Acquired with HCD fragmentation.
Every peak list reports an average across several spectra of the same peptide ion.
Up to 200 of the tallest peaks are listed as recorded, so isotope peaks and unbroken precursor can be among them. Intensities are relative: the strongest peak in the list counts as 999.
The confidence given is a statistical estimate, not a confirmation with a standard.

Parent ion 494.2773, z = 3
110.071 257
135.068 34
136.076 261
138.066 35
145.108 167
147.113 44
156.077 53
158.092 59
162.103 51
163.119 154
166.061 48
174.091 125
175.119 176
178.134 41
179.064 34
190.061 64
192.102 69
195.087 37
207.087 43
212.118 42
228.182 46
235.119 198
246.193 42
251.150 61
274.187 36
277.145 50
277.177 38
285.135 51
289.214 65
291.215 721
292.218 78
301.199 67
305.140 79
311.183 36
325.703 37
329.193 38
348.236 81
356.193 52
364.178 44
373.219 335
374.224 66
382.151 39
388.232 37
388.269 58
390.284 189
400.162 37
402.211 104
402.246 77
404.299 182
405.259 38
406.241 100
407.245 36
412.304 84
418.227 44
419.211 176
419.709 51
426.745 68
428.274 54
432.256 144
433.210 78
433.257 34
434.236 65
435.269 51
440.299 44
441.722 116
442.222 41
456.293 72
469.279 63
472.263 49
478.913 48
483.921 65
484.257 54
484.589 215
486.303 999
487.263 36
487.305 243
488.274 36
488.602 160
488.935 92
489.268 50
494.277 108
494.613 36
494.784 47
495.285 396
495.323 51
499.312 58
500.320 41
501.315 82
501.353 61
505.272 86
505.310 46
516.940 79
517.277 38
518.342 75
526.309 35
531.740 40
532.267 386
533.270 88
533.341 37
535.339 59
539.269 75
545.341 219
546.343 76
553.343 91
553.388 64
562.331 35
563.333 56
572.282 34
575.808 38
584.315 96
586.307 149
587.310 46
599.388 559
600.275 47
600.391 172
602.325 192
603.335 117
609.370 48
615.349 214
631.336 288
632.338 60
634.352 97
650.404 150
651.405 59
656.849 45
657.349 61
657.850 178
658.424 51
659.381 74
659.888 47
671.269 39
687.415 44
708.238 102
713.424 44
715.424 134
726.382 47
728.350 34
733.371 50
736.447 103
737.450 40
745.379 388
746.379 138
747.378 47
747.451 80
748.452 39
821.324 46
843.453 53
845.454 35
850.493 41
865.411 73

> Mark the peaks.
175.12 y1; 373.22 y3; 486.30 y4; 599.39 y5; 736.45 y6; 850.49 y7; 305.14 b1; 418.23 b2; 532.27 b3; 631.34 b4; 745.38 b5; 441.72 b6 2+; 158.09 y1-NH3; 356.19 y3-NH3; 469.28 y4-NH3; 728.35 b5-NH3; 865.41 b6-NH3; 433.21 b6-NH3 2+; 277.15 a1; 603.34 a4; 488.27 precursor-H2O 3+; 488.60 precursor-NH3 3+; 494.28 precursor 3+; 110.07 imm H; 145.11 intact tag; 374.22 y3 M+1; 442.22 b6 2+ M+1; 487.31 y4 M+1; 488.94 precursor-NH3 3+ M+1; 489.27 precursor-NH3 3+ M+2; 494.61 precursor 3+ M+1; 533.27 b3 M+1; 600.39 y5 M+1; 632.34 b4 M+1; 737.45 y6 M+1; 746.38 b5 M+1; 747.38 b5 M+2

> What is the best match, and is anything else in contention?
1. [+144.1021]-C[+57.0215]INVNHILPTR, very strong, 99%

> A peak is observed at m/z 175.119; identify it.
That peak, m/z 175.119, is y1: the last residue (R), charge 1+.

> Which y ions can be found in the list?
y1, y3, y4, y5, y6 and y7.

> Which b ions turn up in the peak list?
b1, b2, b3, b4, b5 and b6.